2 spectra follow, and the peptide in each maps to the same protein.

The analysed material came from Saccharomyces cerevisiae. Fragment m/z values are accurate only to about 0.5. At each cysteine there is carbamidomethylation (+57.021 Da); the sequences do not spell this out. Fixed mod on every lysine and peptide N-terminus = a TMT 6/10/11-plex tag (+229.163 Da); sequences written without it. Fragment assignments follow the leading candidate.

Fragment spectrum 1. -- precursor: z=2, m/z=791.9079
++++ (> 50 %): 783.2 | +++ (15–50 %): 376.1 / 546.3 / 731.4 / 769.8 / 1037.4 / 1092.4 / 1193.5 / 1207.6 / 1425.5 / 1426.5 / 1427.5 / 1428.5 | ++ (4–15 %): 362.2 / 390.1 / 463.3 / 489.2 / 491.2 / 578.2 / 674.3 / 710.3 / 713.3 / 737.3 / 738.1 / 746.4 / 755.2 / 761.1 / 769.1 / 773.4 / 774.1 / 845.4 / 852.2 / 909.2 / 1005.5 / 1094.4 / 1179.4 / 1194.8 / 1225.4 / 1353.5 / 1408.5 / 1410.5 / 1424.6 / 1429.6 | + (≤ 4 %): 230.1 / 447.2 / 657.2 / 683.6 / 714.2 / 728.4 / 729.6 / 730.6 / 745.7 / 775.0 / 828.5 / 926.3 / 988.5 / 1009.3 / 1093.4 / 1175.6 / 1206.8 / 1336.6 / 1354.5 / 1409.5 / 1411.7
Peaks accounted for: {"376.1": "y1 +K", "489.2": "y2 +I", "546.3": "y3 +G", "674.3": "y4 +Q", "731.4": "y5 +G", "845.4": "y6 +N", "1005.5": "y7 +C", "1092.4": "y8 +S", "1193.5": "y9 +T", "390.1": "b1 +C", "491.2": "b2 +T", "578.2": "b3 +S", "738.1": "b4 +C", "852.2": "b5 +N", "909.2": "b6 +G", "1037.4": "b7 +Q", "1094.4": "b8 +G", "1207.6": "b9 +I", "713.3": "y5-H2O", "988.5": "y7-NH3", "1175.6": "y9-H2O", "362.2": "a1", "463.3": "a2", "710.3": "a4", "1009.3": "a7", "1179.4": "a9", "783.2": "parent-H2O^2+", "1093.4": "y8 iso1"}
What it could be: {"CTSCNGQGIK": 0.99}

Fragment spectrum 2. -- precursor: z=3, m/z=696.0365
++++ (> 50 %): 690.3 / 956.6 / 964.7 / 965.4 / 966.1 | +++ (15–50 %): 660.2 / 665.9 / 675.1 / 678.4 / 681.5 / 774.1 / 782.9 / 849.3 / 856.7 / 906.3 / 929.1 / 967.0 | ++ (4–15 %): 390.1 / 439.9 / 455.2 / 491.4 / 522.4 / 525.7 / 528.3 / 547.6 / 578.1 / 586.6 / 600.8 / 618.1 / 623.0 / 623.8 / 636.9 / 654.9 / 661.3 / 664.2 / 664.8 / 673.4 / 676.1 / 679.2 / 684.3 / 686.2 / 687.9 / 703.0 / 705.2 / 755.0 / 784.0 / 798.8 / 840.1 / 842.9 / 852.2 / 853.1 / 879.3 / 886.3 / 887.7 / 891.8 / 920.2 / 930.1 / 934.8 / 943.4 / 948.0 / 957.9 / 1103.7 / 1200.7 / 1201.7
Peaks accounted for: {"522.4": "y4", "525.7": "y7^2+ +GIK", "618.1": "y9^2+ +GQ", "675.1": "y10^2+ +N", "755.0": "y11^2+ +C", "849.3": "y13^2+ +TS", "390.1": "b1 +C", "491.4": "b2 +T", "782.9": "b10^2+", "856.7": "b11^2+ +F", "906.3": "b12^2+ +V", "956.6": "b13^2+ +T", "665.9": "y10-H2O^2+", "774.1": "b10-H2O^2+", "690.3": "parent-H2O^3+"}
What it could be: {"CTSCNGQGIKFVTR": 0.99}

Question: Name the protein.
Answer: Mitochondrial protein import protein MAS5 (YDJ1, P25491).

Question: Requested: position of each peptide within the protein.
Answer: CTSCNGQGIK (159-168), CTSCNGQGIKFVTR (159-172).

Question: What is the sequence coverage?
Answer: Sequence coverage is 3% (14 of 409 residues).